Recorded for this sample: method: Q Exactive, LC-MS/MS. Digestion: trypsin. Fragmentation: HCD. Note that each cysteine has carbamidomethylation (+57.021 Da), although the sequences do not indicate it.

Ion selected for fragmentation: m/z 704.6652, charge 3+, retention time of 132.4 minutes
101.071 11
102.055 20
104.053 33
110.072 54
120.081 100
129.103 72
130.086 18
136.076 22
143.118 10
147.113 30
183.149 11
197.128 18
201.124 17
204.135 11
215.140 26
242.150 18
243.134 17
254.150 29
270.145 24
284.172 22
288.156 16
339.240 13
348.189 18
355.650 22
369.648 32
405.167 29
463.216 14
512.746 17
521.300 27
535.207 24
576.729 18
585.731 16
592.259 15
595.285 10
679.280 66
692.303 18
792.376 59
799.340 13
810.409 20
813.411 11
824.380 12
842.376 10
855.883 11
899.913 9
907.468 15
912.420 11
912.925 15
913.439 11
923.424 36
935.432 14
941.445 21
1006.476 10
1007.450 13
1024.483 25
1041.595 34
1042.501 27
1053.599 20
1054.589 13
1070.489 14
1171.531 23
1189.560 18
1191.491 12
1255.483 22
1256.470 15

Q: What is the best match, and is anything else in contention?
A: ELAPRCDVTFMLSEDGSGK - 0.99

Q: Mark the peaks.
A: 147.113 -> y1 | 204.135 -> y2 | 348.189 -> y4 | 463.216 -> y5 | 592.259 -> y6 | 679.280 -> y7 | 792.376 -> y8 | 923.424 -> y9 | 1070.489 -> y10 | 1171.531 -> y11 | 899.913 -> y16(2+) | 935.432 -> y17(2+) | 243.134 -> b2 | 842.376 -> b7 | 941.445 -> b8 | 1042.501 -> b9 | 1189.560 -> b10 | 595.285 -> b10(2+) | 129.103 -> y1-18 | 130.086 -> y1-17 | 824.380 -> b7-18 | 1024.483 -> b9-18 | 512.746 -> b9-18(2+) | 102.055 -> a1 | 215.140 -> a2 | 201.124 -> int VT | 104.053 -> immonium M | 120.081 -> immonium F

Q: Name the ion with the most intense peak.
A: What appears at m/z 120.081 is immonium F, namely the immonium ion of phenylalanine.

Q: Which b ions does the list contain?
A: b2, b7, b8, b9 and b10.